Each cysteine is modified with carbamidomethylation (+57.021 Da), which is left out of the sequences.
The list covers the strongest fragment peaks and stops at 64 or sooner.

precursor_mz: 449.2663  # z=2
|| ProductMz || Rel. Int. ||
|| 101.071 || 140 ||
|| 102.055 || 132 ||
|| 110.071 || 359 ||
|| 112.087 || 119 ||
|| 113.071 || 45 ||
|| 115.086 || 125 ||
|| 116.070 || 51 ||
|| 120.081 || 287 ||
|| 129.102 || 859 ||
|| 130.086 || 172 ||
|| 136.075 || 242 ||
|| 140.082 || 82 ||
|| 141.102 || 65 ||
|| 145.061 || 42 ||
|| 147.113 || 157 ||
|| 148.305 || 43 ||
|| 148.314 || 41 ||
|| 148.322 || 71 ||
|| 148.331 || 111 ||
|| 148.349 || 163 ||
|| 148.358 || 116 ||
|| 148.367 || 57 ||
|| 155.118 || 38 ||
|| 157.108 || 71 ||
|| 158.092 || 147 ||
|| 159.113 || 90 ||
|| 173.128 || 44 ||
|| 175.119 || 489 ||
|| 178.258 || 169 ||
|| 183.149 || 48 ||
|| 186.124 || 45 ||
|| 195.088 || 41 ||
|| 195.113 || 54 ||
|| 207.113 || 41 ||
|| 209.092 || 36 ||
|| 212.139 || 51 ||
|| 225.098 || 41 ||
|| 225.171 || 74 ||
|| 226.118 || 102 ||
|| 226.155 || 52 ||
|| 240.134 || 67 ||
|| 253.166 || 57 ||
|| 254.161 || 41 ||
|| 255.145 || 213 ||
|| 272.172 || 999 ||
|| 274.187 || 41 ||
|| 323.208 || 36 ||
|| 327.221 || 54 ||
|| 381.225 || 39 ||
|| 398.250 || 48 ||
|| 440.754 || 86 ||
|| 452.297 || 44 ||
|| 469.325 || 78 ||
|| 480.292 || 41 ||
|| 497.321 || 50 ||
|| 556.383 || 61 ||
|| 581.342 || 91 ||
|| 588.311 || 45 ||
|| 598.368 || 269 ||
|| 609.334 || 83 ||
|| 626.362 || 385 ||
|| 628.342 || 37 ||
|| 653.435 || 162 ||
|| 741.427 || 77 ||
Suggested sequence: RLQVEPR - 0.99
Modified residues: none | Formula: C38H68N14O11 | Precursor error: -1.3 ppm | Cleavages seen: 6 of 6 | Protein's organism: Homo sapiens | Neutral mass: 896.518 Da
Fragment assignments:
- 175.119: y1+
- 272.172: y2+
- 628.342: y5+
- 741.427: y6+
- 398.250: b3+
- 497.321: b4+
- 626.362: b5+
- 157.108: y1-H2O+
- 158.092: y1-NH3+
- 254.161: y2-H2O+
- 255.145: y2-NH3+
- 253.166: b2-NH3+
- 381.225: b3-NH3+
- 480.292: b4-NH3+
- 609.334: b5-NH3+
- 469.325: a4+
- 598.368: a5+
- 440.754: precursor-NH3++
- 101.071: Q immonium
- 102.055: E immonium
- 112.087: R-NH3 immonium

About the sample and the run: The sample was obtained from Homo sapiens. The sample: strain: HEK293T expressing RUNX1-Clu-Myc; genotype: overexpression of RUNX1-Clu-Myc; treatment: MG132 then Lanatoside C; dose: MG132 5 µM; time: MG132 1 h, then Lanatoside C 6 h. Protease used: trypsin. Fragment spectra were generated by HCD and measured on Orbitrap Fusion Lumos.